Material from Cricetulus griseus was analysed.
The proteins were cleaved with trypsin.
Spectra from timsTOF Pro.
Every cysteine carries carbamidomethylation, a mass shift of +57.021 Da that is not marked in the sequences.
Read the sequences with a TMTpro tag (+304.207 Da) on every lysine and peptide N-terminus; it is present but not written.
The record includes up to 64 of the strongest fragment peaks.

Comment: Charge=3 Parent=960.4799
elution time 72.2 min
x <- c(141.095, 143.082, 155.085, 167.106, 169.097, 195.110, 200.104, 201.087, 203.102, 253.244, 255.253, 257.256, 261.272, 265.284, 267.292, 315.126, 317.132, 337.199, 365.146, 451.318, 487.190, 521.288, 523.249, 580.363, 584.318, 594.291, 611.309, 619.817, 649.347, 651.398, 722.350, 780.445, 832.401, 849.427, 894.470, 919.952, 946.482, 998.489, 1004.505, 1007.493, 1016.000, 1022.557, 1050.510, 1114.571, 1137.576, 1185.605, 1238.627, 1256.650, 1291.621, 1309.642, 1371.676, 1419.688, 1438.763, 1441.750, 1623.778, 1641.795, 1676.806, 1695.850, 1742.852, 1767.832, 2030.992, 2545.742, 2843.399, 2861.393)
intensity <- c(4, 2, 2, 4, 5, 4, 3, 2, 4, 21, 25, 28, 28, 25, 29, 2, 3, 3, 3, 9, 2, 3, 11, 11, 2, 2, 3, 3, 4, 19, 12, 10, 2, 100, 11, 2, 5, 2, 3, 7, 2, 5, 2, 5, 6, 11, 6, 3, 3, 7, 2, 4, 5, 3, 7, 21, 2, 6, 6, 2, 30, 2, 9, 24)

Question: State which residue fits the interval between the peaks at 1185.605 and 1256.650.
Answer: Peak-to-peak difference 71.045; matches alanine (A), residue mass 71.037.

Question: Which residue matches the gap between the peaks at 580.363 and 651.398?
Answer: Here the gap is 71.035, a match for alanine (A) with its residue mass of 71.037.

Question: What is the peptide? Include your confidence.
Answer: SEQAEPPAAADAQATDQNEAEK, probability 99%

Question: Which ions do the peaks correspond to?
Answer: int AA = 143.082, int PA = 169.097, int QA = 200.104, int AE = 201.087, y1 = 451.318, b2 = 521.288, int PPAAAD = 523.249, y2 = 580.363, y8-17^2 = 611.309, y8^2 = 619.817, b3 = 649.347, y3 = 651.398, y4 = 780.445, b5-17 = 832.401, b5 = 849.427, b6 = 946.482, y17-17^2 = 1007.493, y17^2 = 1016.000, y6 = 1022.557, b8 = 1114.571, y7 = 1137.576, b9 = 1185.605, y8 = 1238.627, b10 = 1256.650, y9 = 1309.642, b11 = 1371.676, y10-18 = 1419.688, y12 = 1623.778, b14 = 1641.795, y13-18 = 1676.806, b15 = 1742.852, y17 = 2030.992

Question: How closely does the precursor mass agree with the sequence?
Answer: Computed m/z 960.4765, giving +3.5 ppm error.

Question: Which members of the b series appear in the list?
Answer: b2, b3, b5, b6, b8, b9, b10, b11, b14 and b15.